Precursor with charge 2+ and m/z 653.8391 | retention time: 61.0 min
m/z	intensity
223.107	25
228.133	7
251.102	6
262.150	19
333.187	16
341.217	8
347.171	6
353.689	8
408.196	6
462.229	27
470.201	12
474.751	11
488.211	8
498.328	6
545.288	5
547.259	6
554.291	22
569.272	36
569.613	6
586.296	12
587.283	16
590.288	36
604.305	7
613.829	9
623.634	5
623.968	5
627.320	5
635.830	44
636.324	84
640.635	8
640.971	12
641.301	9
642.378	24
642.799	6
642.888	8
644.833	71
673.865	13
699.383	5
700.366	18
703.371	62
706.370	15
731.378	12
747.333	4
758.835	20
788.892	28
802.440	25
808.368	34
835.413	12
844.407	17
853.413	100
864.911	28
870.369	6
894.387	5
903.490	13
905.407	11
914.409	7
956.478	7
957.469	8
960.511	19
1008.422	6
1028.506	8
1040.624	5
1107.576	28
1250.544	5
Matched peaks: 262.15 (y2), 333.19 (y3), 462.23 (y4), 590.29 (y5), 703.37 (y6), 802.44 (y7), 903.49 (y8), 960.51 (y9), 1107.58 (y10), 554.29 (y10^2+), 347.17 (b3), 604.31 (b6), 545.29 (y10-H2O^2+), 488.21 (b5-NH3), 586.30 (b6-H2O), 587.28 (b6-NH3), 699.38 (b7-H2O), 700.37 (b7-NH3), 956.48 (b9-H2O), 957.47 (b9-NH3), 1028.51 (b10-NH3), 644.83 (precursor-H2O^2+), 341.22 (int. VLQ)
Best candidate: QAFGTVLQEASR
Estimated probability: 99%
Not ruled out: nothing close
Modified residues: none
Molecular formula: C56H91N17O19
Error: -3.1 ppm
Explained intensity: 40%
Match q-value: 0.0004
Residues the ladder does not order: Q1-A2, S11-R12

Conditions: The protease used was trypsin. MS2 spectra: CID, acquired on LTQ Orbitrap Velos.